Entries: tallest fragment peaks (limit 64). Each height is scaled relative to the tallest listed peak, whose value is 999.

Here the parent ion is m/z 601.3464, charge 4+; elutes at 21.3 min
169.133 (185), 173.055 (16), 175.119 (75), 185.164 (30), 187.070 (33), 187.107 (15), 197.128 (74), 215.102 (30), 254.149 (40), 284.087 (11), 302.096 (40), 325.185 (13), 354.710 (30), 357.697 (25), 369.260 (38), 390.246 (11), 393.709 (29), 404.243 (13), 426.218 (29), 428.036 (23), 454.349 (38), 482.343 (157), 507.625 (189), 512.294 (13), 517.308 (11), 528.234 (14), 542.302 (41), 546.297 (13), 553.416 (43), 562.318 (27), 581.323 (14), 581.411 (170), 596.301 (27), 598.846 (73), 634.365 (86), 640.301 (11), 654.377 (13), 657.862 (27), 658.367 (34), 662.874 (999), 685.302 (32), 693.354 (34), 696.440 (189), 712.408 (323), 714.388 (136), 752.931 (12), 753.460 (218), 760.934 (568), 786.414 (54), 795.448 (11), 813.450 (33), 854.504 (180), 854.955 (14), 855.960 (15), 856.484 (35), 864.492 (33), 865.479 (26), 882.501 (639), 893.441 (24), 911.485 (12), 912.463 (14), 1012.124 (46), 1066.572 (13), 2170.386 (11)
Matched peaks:
175.12,y_1 +R
546.30,y_5
714.39,y_7 +PA
357.70,y_7^2+
813.45,y_8 +V
542.30,y_10^2+ +NR
598.85,y_11^2+ +I
634.37,y_12^2+ +A
662.87,y_13^2+ +G
712.41,y_14^2+ +V
760.93,y_15^2+ +P
507.63,y_15^3+
911.49,y_18^2+ +DGE
562.32,y_22^4+
369.26,b_3 +RVL
482.34,b_4 +L
581.41,b_5 +V
696.44,b_6 +D
753.46,b_7 +G
882.50,b_8 +E
1066.57,y_10-NH3
864.49,b_8-H2O
865.48,b_8-NH3
454.35,a_4
553.42,a_5
854.50,a_8
169.13,internal PV-CO
173.06,internal DG
187.07,internal GE
187.11,internal VD-CO
197.13,internal PV
215.10,internal VD
254.15,internal PVG
284.09,internal DGE-H2O
302.10,internal DGE
325.19,internal PVGA
Putative peptide: RVLLVDGEPVGAINRVPASGQVR
Probability: 99%
Explained intensity: 88% | Cleavages seen: 16 of 22 | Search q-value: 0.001

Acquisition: Sample source (organism): Caulobacter vibrioides NA1000. The study examines three hipBA toxin-antitoxin modules in Caulobacter crescentus and their role in antibiotic persistence and phosphorylation of aminoacyl-tRNA synthetases. These runs are an initial phosphoproteome of unstressed wild-type NA1000 in exponential growth, analysed as strong cation exchange fractions enriched for phosphopeptides. Recorded for this sample: strain: NA1000; material: cells; genotype: wild type; time: exponential phase; medium: PYE; extract: SCX fraction, IMAC phosphopeptide enrichment. The proteins underwent trypsin digestion. Mass spectrometer Q Exactive, fragmentation HCD.